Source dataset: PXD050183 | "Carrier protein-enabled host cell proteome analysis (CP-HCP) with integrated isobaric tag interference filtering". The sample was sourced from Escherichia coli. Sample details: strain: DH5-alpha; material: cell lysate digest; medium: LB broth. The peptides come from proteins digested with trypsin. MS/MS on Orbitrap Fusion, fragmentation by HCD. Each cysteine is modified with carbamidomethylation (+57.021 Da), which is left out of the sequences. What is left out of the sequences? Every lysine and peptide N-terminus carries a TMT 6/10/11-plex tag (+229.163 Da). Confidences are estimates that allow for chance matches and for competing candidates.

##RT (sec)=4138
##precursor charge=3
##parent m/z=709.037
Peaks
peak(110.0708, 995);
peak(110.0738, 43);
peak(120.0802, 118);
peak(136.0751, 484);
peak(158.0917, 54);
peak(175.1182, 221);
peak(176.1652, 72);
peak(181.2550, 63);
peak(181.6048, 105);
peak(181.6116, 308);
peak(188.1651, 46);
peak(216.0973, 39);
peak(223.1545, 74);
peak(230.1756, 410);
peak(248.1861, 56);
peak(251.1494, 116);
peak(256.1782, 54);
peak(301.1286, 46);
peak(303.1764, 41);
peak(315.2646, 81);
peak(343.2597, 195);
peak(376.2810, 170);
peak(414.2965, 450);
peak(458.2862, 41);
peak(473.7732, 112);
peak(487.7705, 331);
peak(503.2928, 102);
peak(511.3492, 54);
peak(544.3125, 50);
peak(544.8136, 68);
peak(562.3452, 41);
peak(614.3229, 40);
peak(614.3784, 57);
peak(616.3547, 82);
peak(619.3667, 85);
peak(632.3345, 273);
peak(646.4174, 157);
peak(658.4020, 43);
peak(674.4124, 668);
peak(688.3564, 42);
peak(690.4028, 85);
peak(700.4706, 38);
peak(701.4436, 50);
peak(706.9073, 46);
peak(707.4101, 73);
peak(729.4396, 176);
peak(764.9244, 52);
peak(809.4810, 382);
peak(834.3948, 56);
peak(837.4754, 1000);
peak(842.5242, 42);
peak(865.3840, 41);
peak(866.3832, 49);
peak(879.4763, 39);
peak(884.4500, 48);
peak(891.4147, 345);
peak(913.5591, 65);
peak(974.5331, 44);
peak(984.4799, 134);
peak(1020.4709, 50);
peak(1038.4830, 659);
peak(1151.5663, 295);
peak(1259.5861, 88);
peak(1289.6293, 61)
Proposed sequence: IAPYYHLFGSDELSQR [0.99]
Theoretical neutral mass: 2124.0843 Da
Explained intensity: 72%
Backbone bonds with an ion: 13 of 15
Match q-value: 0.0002
From protein: NADH-quinone oxidoreductase subunit G (nuoG, Q8XCX2)
Measured neutral mass: 2124.089 Da
Stretches of unproven order: S10-D11, L13-S14
Explained peaks:
110.0708	immonium H
120.0802	immonium F
136.0751	immonium Y
158.0917	y1-NH3
175.1182	y1
216.0973	SQ internal
223.1545	HL-CO internal
251.1494	HL internal
301.1286	YH internal
303.1764	y2
315.2646	a1
343.2597	b1
414.2965	b2
487.7705	b6++
503.2928	y4
511.3492	b3
544.3125	b7++
544.8136	b7++ iso1
614.3229	y5-H2O
632.3345	y5
646.4174	a4
674.4124	b4
809.4810	a5
834.3948	y7
837.4754	b5
891.4147	y8
974.5331	b6
1020.4709	y9-H2O
1038.4830	y9
1151.5663	y10